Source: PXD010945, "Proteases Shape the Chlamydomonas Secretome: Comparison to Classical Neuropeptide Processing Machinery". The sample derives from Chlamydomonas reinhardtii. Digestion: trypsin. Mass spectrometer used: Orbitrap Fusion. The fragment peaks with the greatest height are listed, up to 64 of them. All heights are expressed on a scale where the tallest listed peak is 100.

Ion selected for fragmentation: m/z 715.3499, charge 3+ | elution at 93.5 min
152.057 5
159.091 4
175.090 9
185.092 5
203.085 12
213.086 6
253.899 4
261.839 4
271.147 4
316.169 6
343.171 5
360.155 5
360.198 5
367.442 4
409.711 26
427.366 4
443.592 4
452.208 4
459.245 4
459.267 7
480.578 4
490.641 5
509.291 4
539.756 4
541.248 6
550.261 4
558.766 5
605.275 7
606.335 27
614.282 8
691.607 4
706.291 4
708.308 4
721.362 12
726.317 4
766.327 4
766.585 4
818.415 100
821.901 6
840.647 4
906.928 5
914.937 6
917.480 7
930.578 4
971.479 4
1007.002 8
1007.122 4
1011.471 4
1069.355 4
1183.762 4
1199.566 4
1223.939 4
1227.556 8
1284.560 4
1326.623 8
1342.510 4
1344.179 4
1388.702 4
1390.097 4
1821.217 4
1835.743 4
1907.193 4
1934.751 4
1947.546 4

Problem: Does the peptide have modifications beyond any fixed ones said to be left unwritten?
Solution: Modifications to report: none.

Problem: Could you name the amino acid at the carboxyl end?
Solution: Arginine, R.

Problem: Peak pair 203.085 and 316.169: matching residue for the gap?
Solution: Subtraction gives 113.084, which matches the residue mass of leucine or isoleucine (L/I) (113.084).

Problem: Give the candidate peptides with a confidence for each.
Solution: {"MAIWGNHSTTQVPDFVNAR": "high"}

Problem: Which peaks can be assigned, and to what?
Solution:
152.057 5 ?
159.091 4 Imm-W
175.090 9 a2
185.092 5 internal PD-CO
203.085 12 b2
213.086 6 internal PD
253.899 4 ?
261.839 4 ?
271.147 4 ?
316.169 6 b3
343.171 5 y3-NH3
360.155 5 internal PDF
360.198 5 y3
367.442 4 ?
409.711 26 y7^2
427.366 4 ?
443.592 4 ?
452.208 4 ?
459.245 4 y8^2
459.267 7 y4
480.578 4 ?
490.641 5 ?
509.291 4 ?
539.756 4 ?
541.248 6 b10-H2O^2
550.261 4 ?
558.766 5 ?
605.275 7 b11-H2O^2
606.335 27 y5
614.282 8 b11^2
691.607 4 ?
706.291 4 ?
708.308 4 ?
721.362 12 y6
726.317 4 ?
766.327 4 ?
766.585 4 ?
818.415 100 y7
821.901 6 y15^2
840.647 4 ?
906.928 5 ?
914.937 6 y16^2
917.480 7 y8
930.578 4 ?
971.479 4 y17^2
1007.002 8 y18^2
1007.122 4 ?
1011.471 4 ?
1069.355 4 ?
1183.762 4 ?
1199.566 4 a11
1223.939 4 ?
1227.556 8 b11
1284.560 4 ?
1326.623 8 b12
1342.510 4 ?
1344.179 4 ?
1388.702 4 ?
1390.097 4 ?
1821.217 4 ?
1835.743 4 ?
1907.193 4 ?
1934.751 4 ?
1947.546 4 ?

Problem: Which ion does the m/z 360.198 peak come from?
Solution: m/z 360.198 is due to y3, that is, the last 3 residues (NAR), charge 1+.

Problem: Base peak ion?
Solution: The ion at m/z 818.415 is y7, corresponding to the last 7 residues (PDFVNAR), charge 1+.